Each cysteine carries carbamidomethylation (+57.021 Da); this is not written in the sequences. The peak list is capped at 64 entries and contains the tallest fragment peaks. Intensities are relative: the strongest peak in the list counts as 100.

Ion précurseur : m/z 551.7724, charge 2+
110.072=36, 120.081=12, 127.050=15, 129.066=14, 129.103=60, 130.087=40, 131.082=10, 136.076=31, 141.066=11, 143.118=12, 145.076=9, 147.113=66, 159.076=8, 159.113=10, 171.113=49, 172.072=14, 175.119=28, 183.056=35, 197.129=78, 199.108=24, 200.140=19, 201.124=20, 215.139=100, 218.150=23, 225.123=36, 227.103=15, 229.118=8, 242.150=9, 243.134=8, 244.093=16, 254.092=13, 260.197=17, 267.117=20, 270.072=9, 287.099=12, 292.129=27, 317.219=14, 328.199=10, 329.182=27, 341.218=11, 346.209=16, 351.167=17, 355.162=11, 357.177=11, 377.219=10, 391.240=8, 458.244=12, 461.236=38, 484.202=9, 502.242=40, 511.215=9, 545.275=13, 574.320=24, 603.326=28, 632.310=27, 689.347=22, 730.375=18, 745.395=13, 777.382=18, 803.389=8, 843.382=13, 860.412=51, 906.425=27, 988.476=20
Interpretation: ELGNDLDQAK [firm, 99%]
Chemical formula: C45H75N13O19 | Precursor mass error: +0.0 ppm | Matched intensity: 43% | Bond coverage: 8 of 9 | Neutral mass: 1101.530 Da
Explained peaks:
- y1, 147.113
- y2, 218.150
- y3, 346.209
- y4, 461.236
- y5, 574.320
- y6, 689.347
- y7, 803.389
- y8, 860.412
- b2, 243.134
- y1-H2O, 129.103
- y1-NH3, 130.087
- y2-H2O, 200.140
- y2-NH3, 201.124
- y3-H2O, 328.199
- y3-NH3, 329.182
- y8-NH3, 843.382
- b2-H2O, 225.123
- b5-H2O, 511.215
- a2, 215.139
- internal GND, 287.099
- internal LDQ, 357.177

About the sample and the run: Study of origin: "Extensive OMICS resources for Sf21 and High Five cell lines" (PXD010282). The study covers Spodoptera frugiperda and Trichoplusia ni. Sample details: strain: Sf21; material: cells; extract: tryptic peptides, high pH reversed-phase prefractionated; method: MaxQuant Andromeda peak list, HCD FTMS. The sample was digested using trypsin. Multiply charged fragments may be listed at their singly charged m/z, since the data were charge-deconvoluted.